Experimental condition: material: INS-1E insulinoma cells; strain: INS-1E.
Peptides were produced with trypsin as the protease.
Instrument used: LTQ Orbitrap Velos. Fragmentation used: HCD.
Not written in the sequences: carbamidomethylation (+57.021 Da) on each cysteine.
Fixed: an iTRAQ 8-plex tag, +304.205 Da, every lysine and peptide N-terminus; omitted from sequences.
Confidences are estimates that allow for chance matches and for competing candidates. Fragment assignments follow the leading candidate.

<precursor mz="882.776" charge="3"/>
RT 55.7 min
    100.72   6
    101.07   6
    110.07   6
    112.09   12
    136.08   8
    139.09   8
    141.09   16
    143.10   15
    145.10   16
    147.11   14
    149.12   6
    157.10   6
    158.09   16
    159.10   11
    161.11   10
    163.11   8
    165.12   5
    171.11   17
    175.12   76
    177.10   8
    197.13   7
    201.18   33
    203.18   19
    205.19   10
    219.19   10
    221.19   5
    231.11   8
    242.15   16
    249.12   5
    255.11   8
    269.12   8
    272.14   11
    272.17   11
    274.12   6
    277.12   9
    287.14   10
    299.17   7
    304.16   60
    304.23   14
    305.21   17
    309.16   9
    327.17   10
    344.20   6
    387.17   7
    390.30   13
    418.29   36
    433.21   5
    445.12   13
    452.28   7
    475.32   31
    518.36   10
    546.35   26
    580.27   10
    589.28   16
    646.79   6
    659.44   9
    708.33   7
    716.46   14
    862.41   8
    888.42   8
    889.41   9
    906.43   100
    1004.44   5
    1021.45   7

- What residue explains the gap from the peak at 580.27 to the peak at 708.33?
  Gap 128.06: glutamine (Q), residue mass 128.06.

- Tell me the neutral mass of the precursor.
  It is 2645.306 Da, since (m/z − 1.00728) × 3 gives that value.

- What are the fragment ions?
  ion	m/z
y1 +R	175.12
y2 +E	304.16
y3 +E	433.21
y4 +F	580.27
y5 +Q	708.33
y7 +PT	906.43
y8 +D	1021.45
y9^2+ +R	589.28
y10^2+ +D	646.79
b1 +I	418.29
b2 +G	475.32
b3 +A	546.35
b4 +L	659.44
b5 +G	716.46
y1-17	158.09
y2-17	287.14
y7-18	888.42
y7-17	889.41
y8-17	1004.44
a1	390.30
a3	518.36
int. LG	171.11
int. GAL	242.15
int. FE-28	249.12
int. DR	272.14
int. FE	277.12
int. GALG	299.17
int. PTQ-18	309.16
int. PTQ	327.17
int. DRD	387.17
immonium Q	101.07
immonium R-17	112.09
tag ion	305.21

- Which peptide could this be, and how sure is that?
  IGALGFSGAFEDRDPTQFEER
Estimated probability: 99%
Runners-up: none

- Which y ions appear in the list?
  y1, y2, y3, y4, y5, y7, y8, y9 and y10.

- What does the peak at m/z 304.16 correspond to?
  The annotation at m/z 304.16 is y2, which stands for the last 2 residues (ER), charge 1+.

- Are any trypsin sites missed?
  Uncut after R13; total 1.